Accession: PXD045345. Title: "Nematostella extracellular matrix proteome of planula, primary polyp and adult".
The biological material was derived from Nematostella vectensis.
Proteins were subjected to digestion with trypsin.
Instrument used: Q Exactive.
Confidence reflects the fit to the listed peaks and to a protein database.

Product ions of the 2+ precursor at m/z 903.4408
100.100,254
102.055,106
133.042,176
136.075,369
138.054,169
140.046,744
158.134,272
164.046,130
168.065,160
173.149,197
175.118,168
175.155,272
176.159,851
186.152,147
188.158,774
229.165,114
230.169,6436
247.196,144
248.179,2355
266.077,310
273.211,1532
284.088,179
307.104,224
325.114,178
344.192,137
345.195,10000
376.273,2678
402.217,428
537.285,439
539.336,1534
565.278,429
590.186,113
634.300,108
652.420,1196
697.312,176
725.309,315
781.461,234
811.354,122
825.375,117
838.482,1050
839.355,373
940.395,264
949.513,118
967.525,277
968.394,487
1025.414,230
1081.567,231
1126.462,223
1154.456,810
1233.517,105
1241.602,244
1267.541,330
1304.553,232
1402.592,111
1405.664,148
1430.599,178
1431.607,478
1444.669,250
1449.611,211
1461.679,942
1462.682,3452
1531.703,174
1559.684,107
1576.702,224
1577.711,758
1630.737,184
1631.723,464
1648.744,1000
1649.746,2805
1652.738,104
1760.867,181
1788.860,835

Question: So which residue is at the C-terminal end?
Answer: Lysine (K)

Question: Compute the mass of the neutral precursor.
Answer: 1804.867 Da, calculated as (m/z − 1.00728) × 2.

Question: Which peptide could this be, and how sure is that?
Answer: (+229.16)-N(+0.98)GYC(+57.02)NEGELYK(+229.16)
Match confidence: almost certain

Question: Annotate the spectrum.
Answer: 102.055 -> imm. E; 133.042 -> imm. C(cam); 136.075 -> imm. Y; 230.169 -> cleaved tag; 345.195 -> b(1); 376.273 -> y(1); 402.217 -> b(2); 537.285 -> a(3); 539.336 -> y(2); 565.278 -> b(3); 652.420 -> y(3); 697.312 -> a(4); 725.309 -> b(4); 781.461 -> y(4); 811.354 -> a(5); 838.482 -> y(5); 839.355 -> b(5); 940.395 -> a(6); 949.513 -> y(6)-H2O; 967.525 -> y(6); 968.394 -> b(6); 1025.414 -> b(7); 1081.567 -> y(7); 1126.462 -> a(8); 1154.456 -> b(8); 1241.602 -> y(8); 1267.541 -> b(9); 1430.599 -> b(10); 1461.679 -> y(10)

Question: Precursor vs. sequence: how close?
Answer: From the calculated m/z, 903.4426, an error of -2.0 ppm follows.